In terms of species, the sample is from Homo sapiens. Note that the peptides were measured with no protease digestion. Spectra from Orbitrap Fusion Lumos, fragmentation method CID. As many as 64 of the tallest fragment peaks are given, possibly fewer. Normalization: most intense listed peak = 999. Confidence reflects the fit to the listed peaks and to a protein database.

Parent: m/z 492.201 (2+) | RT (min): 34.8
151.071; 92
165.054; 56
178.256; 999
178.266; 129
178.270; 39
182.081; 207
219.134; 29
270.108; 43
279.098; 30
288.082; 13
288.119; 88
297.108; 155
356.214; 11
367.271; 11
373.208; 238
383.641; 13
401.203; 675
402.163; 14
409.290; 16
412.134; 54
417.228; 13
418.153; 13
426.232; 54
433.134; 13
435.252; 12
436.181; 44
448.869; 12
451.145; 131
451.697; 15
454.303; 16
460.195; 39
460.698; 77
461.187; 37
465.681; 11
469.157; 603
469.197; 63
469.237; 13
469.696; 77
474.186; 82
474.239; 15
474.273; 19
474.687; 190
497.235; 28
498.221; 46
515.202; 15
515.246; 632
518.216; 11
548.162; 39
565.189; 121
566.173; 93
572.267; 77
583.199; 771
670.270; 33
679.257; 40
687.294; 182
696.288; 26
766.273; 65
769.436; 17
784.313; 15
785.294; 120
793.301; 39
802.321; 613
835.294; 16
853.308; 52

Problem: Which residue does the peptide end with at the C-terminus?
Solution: Y, that is, tyrosine.

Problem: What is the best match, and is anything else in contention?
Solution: ATDINGDDY
Estimated probability: 99%

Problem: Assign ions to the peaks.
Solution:
  182.081 y1
  297.108 y2
  412.134 y3
  469.157 y4
  583.199 y5
  696.288 y6
  288.119 b3
  401.203 b4
  515.246 b5
  572.267 b6
  687.294 b7
  802.321 b8
  279.098 y2-18
  451.145 y4-18
  565.189 y5-18
  566.173 y5-17
  679.257 y6-17
  793.301 y7-18
  270.108 b3-18
  497.235 b5-18
  498.221 b5-17
  670.270 b7-17
  784.313 b8-18
  785.294 b8-17
  373.208 a4
  288.082 int(GDD)

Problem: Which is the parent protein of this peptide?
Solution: Integrin alpha-V (ITGAV, P06756), residues 312 to 320.

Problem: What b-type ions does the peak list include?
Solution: b3, b4, b5, b6, b7 and b8.

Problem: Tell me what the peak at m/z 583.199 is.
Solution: The identity of the m/z 583.199 peak is y5: the last 5 residues (NGDDY), charge 1+.

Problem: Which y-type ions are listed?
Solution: y1, y2, y3, y4, y5 and y6.